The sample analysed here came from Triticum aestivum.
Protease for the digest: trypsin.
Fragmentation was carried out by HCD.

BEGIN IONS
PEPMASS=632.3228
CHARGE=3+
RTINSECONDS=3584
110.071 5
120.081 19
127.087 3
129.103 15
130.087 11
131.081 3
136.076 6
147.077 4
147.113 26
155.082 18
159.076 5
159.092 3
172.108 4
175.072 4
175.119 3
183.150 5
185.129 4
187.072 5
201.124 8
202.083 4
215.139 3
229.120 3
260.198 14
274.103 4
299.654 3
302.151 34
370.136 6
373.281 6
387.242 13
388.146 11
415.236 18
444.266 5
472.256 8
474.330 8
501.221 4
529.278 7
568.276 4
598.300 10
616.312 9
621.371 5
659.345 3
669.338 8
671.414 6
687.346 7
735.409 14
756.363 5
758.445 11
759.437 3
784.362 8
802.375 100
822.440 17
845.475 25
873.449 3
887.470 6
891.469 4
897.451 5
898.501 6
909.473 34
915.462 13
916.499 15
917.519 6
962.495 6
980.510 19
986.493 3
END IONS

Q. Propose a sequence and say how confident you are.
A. PGFLGGSADLASSNM[Oxidation]TLLK, 0.99

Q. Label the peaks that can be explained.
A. 147.113: y1 | 260.198: y2 | 373.281: y3 | 474.330: y4 | 621.371: y5 | 735.409: y6 | 822.440: y7 | 909.473: y8 | 980.510: y9 | 155.082: b2 | 302.151: b3 | 415.236: b4 | 472.256: b5 | 529.278: b6 | 616.312: b7 | 687.346: b8 | 802.375: b9 | 915.462: b10 | 986.493: b11 | 129.103: y1-18 | 130.087: y1-17 | 671.414: y6-64 | 758.445: y7-64 | 845.475: y8-64 | 891.469: y8-18 | 962.495: y9-18 | 598.300: b7-18 | 669.338: b8-18 | 784.362: b9-18 | 897.451: b10-18 | 127.087: a2 | 387.242: a4 | 887.470: a10 | 131.081: int. SA-28 | 147.077: int. SS-28 | 159.076: int. SA | 175.072: int. SS | 185.129: int. LA | 187.072: int. AD | 201.124: int. DL-28 | 202.083: int. SN | 215.139: int. TL | 229.120: int. DL | 274.103: int. SAD | 120.081: imm(F)

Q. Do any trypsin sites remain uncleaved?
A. The peptide contains none.

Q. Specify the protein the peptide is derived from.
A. transketolase (CFC21_015108, A0A9R1DVM4), residues 418 to 436 (other genes whose proteins hold it: 2).